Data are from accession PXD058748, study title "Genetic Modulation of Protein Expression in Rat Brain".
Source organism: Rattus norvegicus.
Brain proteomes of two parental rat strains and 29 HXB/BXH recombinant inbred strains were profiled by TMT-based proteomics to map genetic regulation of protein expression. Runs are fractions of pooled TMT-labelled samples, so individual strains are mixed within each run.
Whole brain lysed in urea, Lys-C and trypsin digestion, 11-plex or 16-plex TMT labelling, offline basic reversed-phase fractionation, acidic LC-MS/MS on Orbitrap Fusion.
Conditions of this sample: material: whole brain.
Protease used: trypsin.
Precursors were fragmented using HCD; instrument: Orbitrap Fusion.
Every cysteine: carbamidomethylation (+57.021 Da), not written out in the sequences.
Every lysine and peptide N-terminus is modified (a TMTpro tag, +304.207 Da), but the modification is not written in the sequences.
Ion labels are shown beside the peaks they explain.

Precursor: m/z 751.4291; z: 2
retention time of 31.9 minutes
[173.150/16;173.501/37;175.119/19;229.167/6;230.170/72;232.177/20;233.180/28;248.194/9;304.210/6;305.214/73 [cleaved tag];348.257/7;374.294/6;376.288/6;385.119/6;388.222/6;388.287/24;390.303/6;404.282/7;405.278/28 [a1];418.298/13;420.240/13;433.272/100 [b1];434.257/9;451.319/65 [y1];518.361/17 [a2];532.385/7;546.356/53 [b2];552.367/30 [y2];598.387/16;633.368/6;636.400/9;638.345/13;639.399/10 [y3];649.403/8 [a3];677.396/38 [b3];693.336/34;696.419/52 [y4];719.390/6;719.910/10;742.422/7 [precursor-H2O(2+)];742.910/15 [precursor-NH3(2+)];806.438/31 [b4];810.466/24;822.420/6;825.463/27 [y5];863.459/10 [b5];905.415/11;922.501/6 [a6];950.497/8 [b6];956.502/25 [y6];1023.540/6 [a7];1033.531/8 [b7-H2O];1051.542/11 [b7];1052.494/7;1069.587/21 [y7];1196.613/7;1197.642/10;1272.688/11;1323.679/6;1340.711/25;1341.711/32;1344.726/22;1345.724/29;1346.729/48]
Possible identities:
* QLMEGSTK [99%]
Mods: only the fixed ones
Molecular formula: C52[13C]14H114N12[15N]4O20S
Calculated mass: 1500.8467 Da
Bond coverage: 7 of 7
Protein match: 3-hydroxyisobutyryl-CoA hydrolase, mitochondrial (Hibch, Q5XIE6)